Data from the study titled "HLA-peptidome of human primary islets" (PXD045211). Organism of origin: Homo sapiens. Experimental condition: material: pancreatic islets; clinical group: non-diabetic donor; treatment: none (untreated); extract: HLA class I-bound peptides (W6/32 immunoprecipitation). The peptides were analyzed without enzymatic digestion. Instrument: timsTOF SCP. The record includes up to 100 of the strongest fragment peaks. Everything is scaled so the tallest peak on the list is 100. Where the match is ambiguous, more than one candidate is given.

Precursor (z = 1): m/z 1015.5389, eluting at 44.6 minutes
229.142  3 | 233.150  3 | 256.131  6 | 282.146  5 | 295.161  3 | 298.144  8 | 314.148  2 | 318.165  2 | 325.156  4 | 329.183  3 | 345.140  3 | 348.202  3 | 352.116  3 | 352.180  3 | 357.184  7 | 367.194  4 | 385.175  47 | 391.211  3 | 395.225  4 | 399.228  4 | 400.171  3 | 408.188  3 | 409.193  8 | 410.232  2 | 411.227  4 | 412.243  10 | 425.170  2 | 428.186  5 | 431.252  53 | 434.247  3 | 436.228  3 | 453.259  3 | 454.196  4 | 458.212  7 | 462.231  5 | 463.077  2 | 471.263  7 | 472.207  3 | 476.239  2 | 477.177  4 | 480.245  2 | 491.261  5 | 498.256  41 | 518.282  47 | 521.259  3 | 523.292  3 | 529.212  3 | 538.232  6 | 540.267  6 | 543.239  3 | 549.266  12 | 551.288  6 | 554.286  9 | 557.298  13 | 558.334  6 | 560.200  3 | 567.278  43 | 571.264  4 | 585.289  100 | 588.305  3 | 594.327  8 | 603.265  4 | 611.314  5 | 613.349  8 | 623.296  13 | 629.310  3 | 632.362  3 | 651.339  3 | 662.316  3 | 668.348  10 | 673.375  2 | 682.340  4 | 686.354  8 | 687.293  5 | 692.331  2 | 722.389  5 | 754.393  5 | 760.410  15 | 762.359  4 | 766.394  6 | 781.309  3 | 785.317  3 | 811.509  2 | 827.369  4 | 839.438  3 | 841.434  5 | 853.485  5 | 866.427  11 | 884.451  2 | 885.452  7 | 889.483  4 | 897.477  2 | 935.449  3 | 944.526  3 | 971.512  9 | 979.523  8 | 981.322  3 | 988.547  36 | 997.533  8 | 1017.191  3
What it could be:
#1 SPAELSPTTL (0.99)
Calculated monoisotopic mass: 1014.5233 Da; Precursor mass error: +8.2 ppm; From protein: Mothers against decapentaplegic homolog 2 (SMAD2, Q15796); Organism: Homo sapiens; Measured neutral mass: 1014.532 Da; Order not fixed by the main ion series: S1-A3
Peak labels: b6 = 585.289, y4 = 431.252, b4 = 385.175, y5 = 518.282, b6-H2O = 567.278, b5 = 498.256, y7 = 760.410, a6 = 557.298, b9-H2O = 866.427, precursor-H2O = 997.533, y6-H2O = 613.349, int PAE = 298.144, b3 = 256.131, int PAEL = 411.227, b7 = 682.340, int LSPT = 399.228, y2 = 233.150, b9 = 884.451, b5-H2O = 480.245